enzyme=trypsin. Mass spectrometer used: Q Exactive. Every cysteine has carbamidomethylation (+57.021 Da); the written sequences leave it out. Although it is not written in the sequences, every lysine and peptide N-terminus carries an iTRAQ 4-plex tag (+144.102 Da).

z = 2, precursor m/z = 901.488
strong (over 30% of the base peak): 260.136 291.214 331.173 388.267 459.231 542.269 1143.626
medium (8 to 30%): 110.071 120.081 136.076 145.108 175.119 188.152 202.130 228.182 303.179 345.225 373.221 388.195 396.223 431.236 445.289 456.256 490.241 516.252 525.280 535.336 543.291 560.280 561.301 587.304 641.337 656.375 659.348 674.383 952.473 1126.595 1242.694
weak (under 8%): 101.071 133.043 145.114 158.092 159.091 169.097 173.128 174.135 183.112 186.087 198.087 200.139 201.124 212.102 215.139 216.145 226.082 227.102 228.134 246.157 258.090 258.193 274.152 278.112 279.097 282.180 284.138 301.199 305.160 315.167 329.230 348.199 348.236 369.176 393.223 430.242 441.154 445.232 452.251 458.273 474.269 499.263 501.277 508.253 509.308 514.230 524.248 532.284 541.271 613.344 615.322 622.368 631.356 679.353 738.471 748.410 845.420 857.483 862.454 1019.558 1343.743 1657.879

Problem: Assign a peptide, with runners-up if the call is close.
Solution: GEQTVPALNLQNAFR (99%)

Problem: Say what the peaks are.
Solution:
y1 175.119
y3 393.223
y6 748.410
y7 862.454
y10 1143.626
y11 1242.694
y12 1343.743
b1 202.130
b2 331.173
b3 459.231
b4 560.280
b5 659.348
y1-NH3 158.092
y2-NH3 305.160
y4-NH3 490.241
y7-NH3 845.420
y10-NH3 1126.595
y11-NH3++ 613.344
b4-H2O 542.269
b5-H2O 641.337
a1 174.135
a2 303.179
a3 431.236
a4 532.284
a5 631.356
PAL internal 282.180
PALN internal 396.223
PALNL internal 509.308
immonium Q 101.071
immonium F 120.081
tag ion 145.108

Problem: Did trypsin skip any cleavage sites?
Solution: No missed cleavages.

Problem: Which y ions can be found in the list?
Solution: y1, y3, y6, y7, y10, y11 and y12.

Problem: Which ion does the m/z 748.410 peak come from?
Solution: For m/z 748.410, the assignment is y6: the last 6 residues (LQNAFR), charge 1+.

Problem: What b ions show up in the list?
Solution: b1, b2, b3, b4 and b5.